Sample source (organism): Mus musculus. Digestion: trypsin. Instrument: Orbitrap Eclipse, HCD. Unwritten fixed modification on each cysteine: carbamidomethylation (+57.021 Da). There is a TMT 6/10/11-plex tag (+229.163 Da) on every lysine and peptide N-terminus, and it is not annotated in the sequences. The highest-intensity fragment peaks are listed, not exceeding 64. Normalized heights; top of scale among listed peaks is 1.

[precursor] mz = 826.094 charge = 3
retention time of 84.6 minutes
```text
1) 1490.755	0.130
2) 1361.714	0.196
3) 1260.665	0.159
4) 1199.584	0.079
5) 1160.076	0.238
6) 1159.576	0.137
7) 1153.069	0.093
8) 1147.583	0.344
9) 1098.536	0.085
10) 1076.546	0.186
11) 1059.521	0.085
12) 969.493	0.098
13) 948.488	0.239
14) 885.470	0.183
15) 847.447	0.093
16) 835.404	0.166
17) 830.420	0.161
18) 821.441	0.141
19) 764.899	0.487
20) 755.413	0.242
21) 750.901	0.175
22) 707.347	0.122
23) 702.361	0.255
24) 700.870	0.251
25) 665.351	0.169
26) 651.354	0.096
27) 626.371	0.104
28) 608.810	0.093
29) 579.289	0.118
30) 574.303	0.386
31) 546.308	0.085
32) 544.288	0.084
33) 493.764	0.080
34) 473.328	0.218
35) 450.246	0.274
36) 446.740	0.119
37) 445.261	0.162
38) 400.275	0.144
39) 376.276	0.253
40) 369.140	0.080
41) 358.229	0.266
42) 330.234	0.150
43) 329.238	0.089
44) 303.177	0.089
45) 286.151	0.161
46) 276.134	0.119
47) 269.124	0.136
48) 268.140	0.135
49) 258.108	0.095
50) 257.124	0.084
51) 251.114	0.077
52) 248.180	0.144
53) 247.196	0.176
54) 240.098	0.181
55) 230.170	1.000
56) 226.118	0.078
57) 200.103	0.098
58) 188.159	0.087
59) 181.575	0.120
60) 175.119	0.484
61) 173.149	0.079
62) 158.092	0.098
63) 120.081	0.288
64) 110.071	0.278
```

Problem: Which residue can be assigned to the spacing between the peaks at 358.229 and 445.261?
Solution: The step is 87.032; serine (S) has residue mass 87.032 and matches it.

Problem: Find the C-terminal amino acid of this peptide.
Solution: Arginine, R.

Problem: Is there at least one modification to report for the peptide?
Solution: None.

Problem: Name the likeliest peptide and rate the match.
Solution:
1. QSEQQRETLAQLQQEFQR [0.99]

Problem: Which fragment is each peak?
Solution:
* 175.119 = y1
* 303.177 = y2
* 450.246 = y3
* 579.289 = y4
* 707.347 = y5
* 835.404 = y6
* 948.488 = y7
* 1076.546 = y8
* 1147.583 = y9
* 1260.665 = y10
* 1361.714 = y11
* 1490.755 = y12
* 358.229 = b1
* 445.261 = b2
* 574.303 = b3
* 702.361 = b4
* 830.420 = b5
* 493.764 = b6 2+
* 608.810 = b8 2+
* 665.351 = b9 2+
* 700.870 = b10 2+
* 764.899 = b11 2+
* 821.441 = b12 2+
* 885.470 = b13 2+
* 158.092 = y1-NH3
* 286.151 = y2-NH3
* 1059.521 = y8-NH3
* 969.493 = b6-NH3
* 1098.536 = b7-NH3
* 1199.584 = b8-NH3
* 330.234 = a1
* 546.308 = a3
* 200.103 = int AQ
* 240.098 = int EQ-H2O
* 257.124 = int QQ
* 258.108 = int EQ
* 276.134 = int FQ
* 120.081 = imm(F)
* 230.170 = cleaved tag

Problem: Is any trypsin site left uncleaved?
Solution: Count: 1. Location: after R6.

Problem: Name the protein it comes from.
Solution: Prefoldin subunit 6 (Pfdn6, Q03958), residues 100 to 117.

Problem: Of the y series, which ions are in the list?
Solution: y1, y2, y3, y4, y5, y6, y7, y8, y9, y10, y11 and y12.